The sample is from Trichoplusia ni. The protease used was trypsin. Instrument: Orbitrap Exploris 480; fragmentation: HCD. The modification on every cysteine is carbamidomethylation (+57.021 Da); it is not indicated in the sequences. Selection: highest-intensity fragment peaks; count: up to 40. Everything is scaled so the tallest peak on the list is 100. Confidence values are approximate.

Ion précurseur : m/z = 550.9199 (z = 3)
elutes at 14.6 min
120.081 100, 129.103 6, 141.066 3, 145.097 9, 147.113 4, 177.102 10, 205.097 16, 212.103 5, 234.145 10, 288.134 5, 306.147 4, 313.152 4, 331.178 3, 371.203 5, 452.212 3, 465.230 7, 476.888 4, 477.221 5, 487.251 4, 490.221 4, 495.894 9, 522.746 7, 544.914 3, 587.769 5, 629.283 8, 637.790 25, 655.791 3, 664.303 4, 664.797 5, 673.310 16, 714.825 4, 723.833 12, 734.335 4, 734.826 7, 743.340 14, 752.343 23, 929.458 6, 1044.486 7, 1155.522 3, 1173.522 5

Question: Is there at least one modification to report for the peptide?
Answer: No, there is none to report.

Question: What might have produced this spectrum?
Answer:
* FGTATEDSSNRNHSK (very strong)

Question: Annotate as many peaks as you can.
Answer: 120.081: Imm-F | 129.103: y1-18 | 147.113: y1 | 177.102: a2 | 205.097: b2 | 234.145: y2 | 288.134: b3-18 | 306.147: b3 | 371.203: y3 | 465.230: y8^2 | 522.746: y9^2 | 544.914: precursor-18^3 | 629.283: y11-17^2 | 637.790: y11^2 | 664.303: y12-18^2 | 664.797: y12-17^2 | 673.310: y12^2 | 714.825: y13-18^2 | 723.833: y13^2 | 743.340: y14-18^2 | 752.343: y14^2 | 929.458: y8 | 1044.486: y9 | 1155.522: y10-18 | 1173.522: y10

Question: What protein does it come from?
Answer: Titin homolog (LOC113500926, A0A7E5WB68), residues 1428 to 1442.

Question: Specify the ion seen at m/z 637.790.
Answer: The identity of the m/z 637.790 peak is y11^2: the last 11 residues (TEDSSNRNHSK), charge 2+.

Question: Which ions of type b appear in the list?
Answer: b2 and b3.

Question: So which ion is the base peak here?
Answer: m/z 120.081, ion Imm-F, the immonium ion of phenylalanine.